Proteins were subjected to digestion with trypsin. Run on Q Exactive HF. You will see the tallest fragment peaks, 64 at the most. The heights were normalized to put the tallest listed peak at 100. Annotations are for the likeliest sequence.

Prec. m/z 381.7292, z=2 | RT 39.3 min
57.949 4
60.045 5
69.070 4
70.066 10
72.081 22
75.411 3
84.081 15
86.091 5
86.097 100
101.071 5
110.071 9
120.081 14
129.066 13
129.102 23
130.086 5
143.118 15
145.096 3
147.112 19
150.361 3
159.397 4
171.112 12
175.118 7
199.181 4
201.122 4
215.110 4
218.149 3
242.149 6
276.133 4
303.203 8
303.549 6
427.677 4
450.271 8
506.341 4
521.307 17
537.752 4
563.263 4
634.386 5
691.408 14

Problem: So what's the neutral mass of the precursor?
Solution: 761.444 Da, obtained as 2 × (m/z − 1.00728).

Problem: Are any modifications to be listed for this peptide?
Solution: No, there is none to report.

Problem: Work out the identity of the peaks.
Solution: 147.112: y1 +K, 303.203: y3 +GV, 450.271: y4 +F, 521.307: y5 +A, 634.386: y6 +L, 691.408: y7 +G, 129.066: b2 +AG, 242.149: b3 +L, 129.102: y1-18, 130.086: y1-17, 101.071: a2, 143.118: int(GL-28), 171.112: int(GL), 276.133: int(AFG), 72.081: immonium V, 84.081: immonium K-17, 86.097: immonium L/I, 120.081: immonium F

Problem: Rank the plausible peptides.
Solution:
- AGLAFGVK - firm, 99%

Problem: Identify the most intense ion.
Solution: What appears at m/z 86.097 is immonium L/I, namely the immonium ion of leucine or isoleucine.

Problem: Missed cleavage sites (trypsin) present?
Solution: No, none.